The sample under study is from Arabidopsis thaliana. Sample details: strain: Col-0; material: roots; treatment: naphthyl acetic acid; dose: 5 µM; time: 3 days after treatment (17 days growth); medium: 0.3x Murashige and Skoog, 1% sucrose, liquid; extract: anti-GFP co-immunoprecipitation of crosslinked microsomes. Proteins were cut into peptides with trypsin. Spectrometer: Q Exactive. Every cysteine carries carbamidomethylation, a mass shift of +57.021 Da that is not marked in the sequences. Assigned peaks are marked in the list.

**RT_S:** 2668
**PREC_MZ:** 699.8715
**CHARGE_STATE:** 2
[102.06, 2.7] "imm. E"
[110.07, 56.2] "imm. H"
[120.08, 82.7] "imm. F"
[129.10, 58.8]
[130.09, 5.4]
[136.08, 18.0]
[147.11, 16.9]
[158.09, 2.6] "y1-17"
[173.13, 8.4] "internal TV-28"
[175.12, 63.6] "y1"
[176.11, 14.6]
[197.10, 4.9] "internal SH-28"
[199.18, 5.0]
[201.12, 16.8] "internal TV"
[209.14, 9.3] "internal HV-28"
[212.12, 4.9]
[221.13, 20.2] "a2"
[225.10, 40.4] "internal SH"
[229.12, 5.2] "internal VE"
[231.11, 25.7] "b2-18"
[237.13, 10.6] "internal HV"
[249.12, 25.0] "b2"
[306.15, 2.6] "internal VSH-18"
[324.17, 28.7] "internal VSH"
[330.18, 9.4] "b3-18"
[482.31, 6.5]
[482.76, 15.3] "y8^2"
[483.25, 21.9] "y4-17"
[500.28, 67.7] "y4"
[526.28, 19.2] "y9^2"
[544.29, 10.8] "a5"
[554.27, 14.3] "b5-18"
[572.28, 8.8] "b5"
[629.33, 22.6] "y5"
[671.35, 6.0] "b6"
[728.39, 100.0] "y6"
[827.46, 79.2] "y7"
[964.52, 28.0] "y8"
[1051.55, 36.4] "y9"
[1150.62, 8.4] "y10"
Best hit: FTVSHVVEPVER
How sure: 99%
Molecular formula: C63H99N17O19
Error: -1.3 ppm
Backbone bonds with an ion: 8 of 11
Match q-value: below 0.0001
Precursor neutral mass: 1397.728 Da
Residues the ladder does not order: F1-T2, P9-E11